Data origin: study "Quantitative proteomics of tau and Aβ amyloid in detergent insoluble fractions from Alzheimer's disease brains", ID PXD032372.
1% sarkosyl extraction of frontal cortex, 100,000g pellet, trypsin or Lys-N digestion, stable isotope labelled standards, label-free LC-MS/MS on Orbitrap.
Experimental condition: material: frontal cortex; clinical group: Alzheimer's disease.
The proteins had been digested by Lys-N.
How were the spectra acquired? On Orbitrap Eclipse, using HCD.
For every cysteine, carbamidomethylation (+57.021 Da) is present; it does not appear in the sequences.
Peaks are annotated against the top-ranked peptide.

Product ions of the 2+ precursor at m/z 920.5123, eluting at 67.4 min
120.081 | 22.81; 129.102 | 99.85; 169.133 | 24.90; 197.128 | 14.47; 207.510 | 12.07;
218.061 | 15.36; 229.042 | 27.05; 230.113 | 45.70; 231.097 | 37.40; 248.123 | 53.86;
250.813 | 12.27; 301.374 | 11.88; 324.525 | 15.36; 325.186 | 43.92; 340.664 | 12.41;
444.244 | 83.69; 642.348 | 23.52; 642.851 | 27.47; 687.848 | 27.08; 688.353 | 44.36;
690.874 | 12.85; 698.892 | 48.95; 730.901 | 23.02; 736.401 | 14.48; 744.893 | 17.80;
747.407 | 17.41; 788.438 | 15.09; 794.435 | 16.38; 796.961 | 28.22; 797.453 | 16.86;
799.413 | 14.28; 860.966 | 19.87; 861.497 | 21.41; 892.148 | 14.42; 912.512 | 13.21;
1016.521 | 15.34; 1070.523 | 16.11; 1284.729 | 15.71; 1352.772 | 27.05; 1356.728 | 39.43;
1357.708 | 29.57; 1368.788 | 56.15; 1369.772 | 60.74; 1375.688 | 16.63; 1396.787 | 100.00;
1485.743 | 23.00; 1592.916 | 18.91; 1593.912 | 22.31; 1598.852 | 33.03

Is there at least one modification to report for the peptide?
No.

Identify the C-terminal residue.
T, that is, threonine.

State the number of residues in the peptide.
16 residues long.

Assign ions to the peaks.
PV-CO internal at 169.133 | PV internal at 197.128 | y2-H2O at 230.113 | y2-NH3 at 231.097 | y2 at 248.123 | PVQ internal at 325.186 | y4 at 444.244 | b11(2+) at 642.348 | b11(2+) isotope at 642.851 | b12(2+) at 698.892 | b13(2+) at 747.407 | b14-NH3(2+) at 788.438 | b14(2+) at 796.961 | b7 at 799.413 | b15(2+) at 860.966 | y12 at 1356.728 | a12 at 1368.788 | b12 at 1396.787 | y13 at 1485.743 | b14 at 1592.916 | b14 isotope at 1593.912 | y14 at 1598.852

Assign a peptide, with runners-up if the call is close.
- KLLEGEENRITIPVQT (secure)